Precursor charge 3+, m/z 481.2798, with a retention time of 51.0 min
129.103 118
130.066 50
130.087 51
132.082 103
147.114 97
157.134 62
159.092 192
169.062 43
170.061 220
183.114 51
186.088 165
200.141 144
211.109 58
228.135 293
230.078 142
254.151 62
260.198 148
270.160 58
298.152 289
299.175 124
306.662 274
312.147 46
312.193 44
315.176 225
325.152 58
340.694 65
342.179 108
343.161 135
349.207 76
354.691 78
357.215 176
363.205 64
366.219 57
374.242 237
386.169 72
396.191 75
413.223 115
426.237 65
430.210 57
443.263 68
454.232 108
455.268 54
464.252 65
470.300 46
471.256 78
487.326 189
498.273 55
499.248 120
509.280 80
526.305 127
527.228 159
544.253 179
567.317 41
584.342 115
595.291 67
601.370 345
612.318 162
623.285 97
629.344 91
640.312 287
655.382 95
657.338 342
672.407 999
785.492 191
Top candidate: WKDNILANLNLK
Match confidence: 99%
Not ruled out: none
Calculated monoisotopic mass: 1440.8089 Da
Bond coverage: 9 of 11
Protein: Leucine-rich repeat-containing protein 36 (LRRC36, Q1X8D7)
Residues: 477-488
Residues whose order the peaks leave open: W1-D3
Fragment ions: y1 (147.114) | y2 (260.198) | y3 (374.242) | y4 (487.326) | y5 (601.370) | y6 (672.407) | y7 (785.492) | b3 (430.210) | b4 (544.253) | b5 (657.338) | y1-H2O (129.103) | y1-NH3 (130.087) | y3-NH3 (357.215) | y4-NH3 (470.300) | y5-NH3 (584.342) | y6-NH3 (655.382) | b4-NH3 (527.228) | b5-NH3 (640.312) | a5 (629.344) | internal AN (186.088) | internal NI-CO (200.141) | internal NI (228.135) | internal DN (230.078) | internal LAN (299.175) | internal NLN (342.179) | internal DNI (343.161) | internal KDNI (471.256) | immonium W (159.092)

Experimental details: Species sampled: Homo sapiens. The enzyme used for digestion was trypsin. Tandem mass spectra were obtained by HCD.